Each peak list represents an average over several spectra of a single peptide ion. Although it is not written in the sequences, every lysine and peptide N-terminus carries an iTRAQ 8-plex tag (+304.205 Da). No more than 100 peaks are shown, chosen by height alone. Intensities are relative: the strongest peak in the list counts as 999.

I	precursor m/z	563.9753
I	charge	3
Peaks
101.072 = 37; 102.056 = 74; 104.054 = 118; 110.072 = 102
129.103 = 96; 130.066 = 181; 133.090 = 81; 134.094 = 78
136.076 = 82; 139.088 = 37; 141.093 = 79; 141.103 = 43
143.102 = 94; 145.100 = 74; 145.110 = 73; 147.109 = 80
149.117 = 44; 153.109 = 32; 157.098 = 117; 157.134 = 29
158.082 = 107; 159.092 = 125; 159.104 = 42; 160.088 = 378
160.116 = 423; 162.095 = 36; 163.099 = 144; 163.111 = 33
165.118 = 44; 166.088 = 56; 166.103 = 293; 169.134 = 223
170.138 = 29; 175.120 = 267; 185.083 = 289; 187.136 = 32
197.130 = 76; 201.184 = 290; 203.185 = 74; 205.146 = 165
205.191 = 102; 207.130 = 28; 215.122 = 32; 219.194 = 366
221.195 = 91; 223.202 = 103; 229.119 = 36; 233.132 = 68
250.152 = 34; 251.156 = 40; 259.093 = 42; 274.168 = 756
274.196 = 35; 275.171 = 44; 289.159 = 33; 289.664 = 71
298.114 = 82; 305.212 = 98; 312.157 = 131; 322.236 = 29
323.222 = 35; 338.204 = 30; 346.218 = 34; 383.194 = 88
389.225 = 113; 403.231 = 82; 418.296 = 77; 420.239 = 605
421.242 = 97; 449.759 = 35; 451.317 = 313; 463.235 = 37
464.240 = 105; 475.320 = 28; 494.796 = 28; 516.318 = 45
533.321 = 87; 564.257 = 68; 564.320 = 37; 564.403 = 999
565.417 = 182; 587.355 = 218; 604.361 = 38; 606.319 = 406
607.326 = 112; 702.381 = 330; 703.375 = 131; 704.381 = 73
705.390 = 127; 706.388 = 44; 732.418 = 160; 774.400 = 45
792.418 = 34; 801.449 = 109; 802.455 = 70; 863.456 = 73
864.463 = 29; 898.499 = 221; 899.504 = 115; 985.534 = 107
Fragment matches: {"420.239": "b1", "606.319": "b2", "702.381": "y6", "175.120": "y1", "898.499": "y8", "587.355": "y5", "703.375": "y6 M+1", "312.157": "int PVD", "705.390": "b3", "159.092": "immonium W", "899.504": "y8 M+1", "607.326": "b2 M+1", "801.449": "y7", "985.534": "y9", "305.212": "whole tag", "421.242": "b1 M+1", "383.194": "int PVDA", "403.231": "y3", "102.056": "immonium E", "704.381": "y6 M+2", "802.455": "y7 M+1", "516.318": "y4", "774.400": "b4-H2O", "706.388": "b3 M+1", "449.759": "y8^2", "250.152": "y4-NH3^2", "792.418": "b4"}
Peptide call: N[Deamidated]WVSPVDAIVER (prob. 99%)
Modifications: deamidation on N1; Source protein: Leucine--tRNA ligase (leuS, P07813); Location: 584-595; Organism: Escherichia coli; Order not shown by the fragments: V10-E11

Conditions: Sample source (organism): Escherichia coli. Note that fragmentation was by HCD.